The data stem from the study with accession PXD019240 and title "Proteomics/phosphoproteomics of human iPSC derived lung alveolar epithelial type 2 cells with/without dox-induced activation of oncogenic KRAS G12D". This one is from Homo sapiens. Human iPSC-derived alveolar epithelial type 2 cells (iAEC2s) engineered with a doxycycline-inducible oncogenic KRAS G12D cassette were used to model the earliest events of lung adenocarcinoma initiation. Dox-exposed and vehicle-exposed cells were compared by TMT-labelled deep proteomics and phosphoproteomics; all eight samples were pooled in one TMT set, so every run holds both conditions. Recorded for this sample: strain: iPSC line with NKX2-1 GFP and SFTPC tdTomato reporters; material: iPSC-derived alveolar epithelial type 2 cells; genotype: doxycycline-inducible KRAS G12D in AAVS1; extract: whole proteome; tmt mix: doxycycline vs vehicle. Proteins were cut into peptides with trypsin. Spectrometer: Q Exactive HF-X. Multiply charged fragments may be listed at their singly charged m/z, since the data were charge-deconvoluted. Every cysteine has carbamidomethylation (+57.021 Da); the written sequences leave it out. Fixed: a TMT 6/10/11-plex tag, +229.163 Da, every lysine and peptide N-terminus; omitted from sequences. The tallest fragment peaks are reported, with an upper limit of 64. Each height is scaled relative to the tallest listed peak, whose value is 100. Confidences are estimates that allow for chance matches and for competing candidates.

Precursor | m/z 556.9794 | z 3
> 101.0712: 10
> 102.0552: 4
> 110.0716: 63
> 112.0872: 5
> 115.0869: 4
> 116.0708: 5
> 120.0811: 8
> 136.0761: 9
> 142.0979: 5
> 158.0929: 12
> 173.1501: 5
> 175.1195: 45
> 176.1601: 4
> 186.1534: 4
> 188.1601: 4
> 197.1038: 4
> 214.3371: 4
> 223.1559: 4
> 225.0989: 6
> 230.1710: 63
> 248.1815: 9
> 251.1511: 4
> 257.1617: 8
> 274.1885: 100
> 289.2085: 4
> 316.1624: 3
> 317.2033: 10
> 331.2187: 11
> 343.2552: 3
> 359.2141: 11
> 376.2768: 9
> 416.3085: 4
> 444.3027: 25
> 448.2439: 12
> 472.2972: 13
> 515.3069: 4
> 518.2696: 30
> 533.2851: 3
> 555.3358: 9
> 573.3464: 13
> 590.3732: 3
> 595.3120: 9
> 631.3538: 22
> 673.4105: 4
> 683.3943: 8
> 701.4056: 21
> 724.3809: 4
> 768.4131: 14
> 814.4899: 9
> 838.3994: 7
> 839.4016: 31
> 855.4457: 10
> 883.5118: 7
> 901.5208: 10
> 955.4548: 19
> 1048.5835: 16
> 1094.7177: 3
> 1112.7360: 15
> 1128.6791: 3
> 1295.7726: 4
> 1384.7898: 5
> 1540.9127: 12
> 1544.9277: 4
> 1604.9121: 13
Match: EITQLSHLGQGTR
Assignment confidence: 99%
PTMs: only the fixed ones
Error: +0.4 ppm
Cleavages seen: 9 of 12
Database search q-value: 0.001
From protein: Non-receptor tyrosine-protein kinase TYK2 (TYK2, P29597)
Taxon: Homo sapiens
Peaks accounted for: 175.1195: y1 | 518.2696: y5 | 631.3538: y6 | 768.4131: y7 | 855.4457: y8 | 359.2141: b1 | 472.2972: b2 | 573.3464: b3 | 701.4056: b4 | 814.4899: b5 | 901.5208: b6 | 158.0929: y1-NH3 | 316.1624: y3-NH3 | 555.3358: b3-H2O | 683.3943: b4-H2O | 883.5118: b6-H2O | 331.2187: a1 | 444.3027: a2 | 673.4105: a4 | 197.1038: internal SH-CO | 223.1559: internal HL-CO | 225.0989: internal SH | 251.1511: internal HL | 101.0712: Imm-Q | 102.0552: Imm-E | 110.0716: Imm-H | 112.0872: Imm-R-NH3 | 230.1710: tag ion